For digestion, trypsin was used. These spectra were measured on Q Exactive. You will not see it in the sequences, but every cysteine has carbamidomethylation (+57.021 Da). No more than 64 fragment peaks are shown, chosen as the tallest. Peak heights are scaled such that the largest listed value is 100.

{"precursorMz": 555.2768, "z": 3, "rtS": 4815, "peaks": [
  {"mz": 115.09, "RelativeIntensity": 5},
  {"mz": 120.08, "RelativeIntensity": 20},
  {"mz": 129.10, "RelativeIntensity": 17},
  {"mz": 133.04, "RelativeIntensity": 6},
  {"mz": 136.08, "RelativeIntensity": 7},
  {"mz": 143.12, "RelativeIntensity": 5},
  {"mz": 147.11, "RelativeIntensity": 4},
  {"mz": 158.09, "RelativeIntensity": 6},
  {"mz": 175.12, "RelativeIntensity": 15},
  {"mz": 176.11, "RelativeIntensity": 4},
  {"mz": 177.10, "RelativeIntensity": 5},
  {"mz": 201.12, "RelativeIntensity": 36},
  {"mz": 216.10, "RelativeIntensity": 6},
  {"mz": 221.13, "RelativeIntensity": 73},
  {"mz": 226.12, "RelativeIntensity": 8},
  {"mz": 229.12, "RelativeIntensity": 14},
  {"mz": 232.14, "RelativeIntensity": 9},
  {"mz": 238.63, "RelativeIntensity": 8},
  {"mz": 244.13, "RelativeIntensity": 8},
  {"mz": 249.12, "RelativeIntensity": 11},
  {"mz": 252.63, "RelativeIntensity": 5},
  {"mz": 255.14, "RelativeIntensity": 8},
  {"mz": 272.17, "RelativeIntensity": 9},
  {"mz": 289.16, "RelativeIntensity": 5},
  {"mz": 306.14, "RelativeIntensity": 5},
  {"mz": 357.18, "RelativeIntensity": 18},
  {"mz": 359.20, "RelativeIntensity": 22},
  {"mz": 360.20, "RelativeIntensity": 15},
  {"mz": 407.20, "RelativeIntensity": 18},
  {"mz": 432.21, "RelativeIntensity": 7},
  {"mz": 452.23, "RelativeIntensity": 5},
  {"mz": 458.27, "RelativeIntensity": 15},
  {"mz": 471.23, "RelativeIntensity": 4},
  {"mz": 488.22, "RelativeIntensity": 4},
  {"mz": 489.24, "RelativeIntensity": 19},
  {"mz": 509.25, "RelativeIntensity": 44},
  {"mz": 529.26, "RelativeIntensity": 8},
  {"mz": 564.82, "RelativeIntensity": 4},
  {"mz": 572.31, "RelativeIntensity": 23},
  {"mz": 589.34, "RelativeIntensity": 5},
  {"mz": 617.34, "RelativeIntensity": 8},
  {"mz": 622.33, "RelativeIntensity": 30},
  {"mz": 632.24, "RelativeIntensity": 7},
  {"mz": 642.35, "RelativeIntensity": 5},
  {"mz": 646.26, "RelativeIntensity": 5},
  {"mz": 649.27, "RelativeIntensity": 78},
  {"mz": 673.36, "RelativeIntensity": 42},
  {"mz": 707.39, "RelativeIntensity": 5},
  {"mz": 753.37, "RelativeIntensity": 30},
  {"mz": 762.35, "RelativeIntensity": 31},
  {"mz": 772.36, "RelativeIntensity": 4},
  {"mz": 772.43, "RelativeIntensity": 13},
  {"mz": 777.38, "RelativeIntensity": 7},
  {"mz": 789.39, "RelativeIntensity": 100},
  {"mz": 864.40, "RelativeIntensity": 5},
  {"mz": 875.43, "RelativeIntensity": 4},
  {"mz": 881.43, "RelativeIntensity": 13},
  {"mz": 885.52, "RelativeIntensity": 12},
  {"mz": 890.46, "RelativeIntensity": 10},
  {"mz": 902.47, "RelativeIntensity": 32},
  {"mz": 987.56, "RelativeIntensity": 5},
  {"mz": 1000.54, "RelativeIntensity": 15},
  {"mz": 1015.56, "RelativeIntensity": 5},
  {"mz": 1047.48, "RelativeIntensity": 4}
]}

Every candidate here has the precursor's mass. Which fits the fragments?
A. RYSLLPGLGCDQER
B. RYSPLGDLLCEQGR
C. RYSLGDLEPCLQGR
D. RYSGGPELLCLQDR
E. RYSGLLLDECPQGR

Answer: B

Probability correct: 0.99
Fragment matches:
mz,ion
175.12,y1
232.14,y2
360.20,y3
489.24,y4
649.27,y5
762.35,y6
875.43,y7
1047.48,y9
407.20,b3
252.63,b4(2+)
617.34,b5
789.39,b7
902.47,b8
1015.56,b9
158.09,y1-17
471.23,y4-18
632.24,y5-17
772.36,b7-17
589.34,a5
987.56,a9
133.04,C(cam) immonium
136.08,Y immonium
Probable co-eluting peptide: TFGLDKDLVTNVSPR (3+, m/z 554.63): b2 249.12, y2 272.17, b3 306.14, y3 359.20, y4 458.27, y5 572.31, y6 673.36, y7 772.43, b7 777.38, y8 885.52, b8 890.46, y9 1000.54